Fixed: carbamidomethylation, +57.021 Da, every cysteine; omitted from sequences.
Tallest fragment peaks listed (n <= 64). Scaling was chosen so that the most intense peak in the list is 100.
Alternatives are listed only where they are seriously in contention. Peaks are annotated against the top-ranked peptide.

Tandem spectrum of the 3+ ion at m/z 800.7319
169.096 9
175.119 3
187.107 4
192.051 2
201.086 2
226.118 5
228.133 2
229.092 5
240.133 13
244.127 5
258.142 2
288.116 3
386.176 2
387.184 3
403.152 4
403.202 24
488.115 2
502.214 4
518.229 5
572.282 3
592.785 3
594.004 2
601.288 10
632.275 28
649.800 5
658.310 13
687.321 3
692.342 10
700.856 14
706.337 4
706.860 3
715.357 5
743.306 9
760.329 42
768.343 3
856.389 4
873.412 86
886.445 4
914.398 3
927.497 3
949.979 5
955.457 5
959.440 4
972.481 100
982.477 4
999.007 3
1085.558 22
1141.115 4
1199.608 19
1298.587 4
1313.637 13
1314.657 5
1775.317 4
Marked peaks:
972.481  y8
873.412  y7
760.329  y6
632.275  y5
403.202  y3
1085.558  y9
1199.608  y10
240.133  b3-H2O
1313.637  y11
658.310  b13++
601.288  b12++
169.096  b2-H2O
743.306  y6-NH3
518.229  y4
229.092  internal NN
244.127  internal DK
949.979  y17++
955.457  y8-NH3
649.800  b13-NH3++
187.107  b2
706.337  b14-NH3++
959.440  b10
856.389  y7-NH3
1298.587  b13-NH3
502.214  b5
592.785  b12-NH3++
999.007  y18-NH3++
687.321  b7
387.184  b4
288.116  internal SAE
175.119  y1
258.142  b3
386.176  y3-NH3
228.133  internal NI
201.086  internal AE
Candidate peptides:
1. VSAEDKGTGNKNNIVIQNDNNR, probability 0.99
Chemical formula: C96H162N34O38; Monoisotopic mass: 2399.1789 Da; Explained intensity: 85%; Cleavages seen: 16 of 21; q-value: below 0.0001; From protein: HSPA5 (MEDL_40066, A0A8S3T5E1); Position in protein: 528-549; Protein's organism: Mytilus edulis; Precursor neutral mass: 2399.174 Da

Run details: In terms of species, the sample is from Mytilus edulis. Recorded for this sample: material: digestive gland mitochondria; extract: phosphoprotein enrichment; treatment: hypoxia-reoxygenation (10 min anoxia, 15 min reoxygenation). Protease for the digest: trypsin. Which instrument? Q Exactive.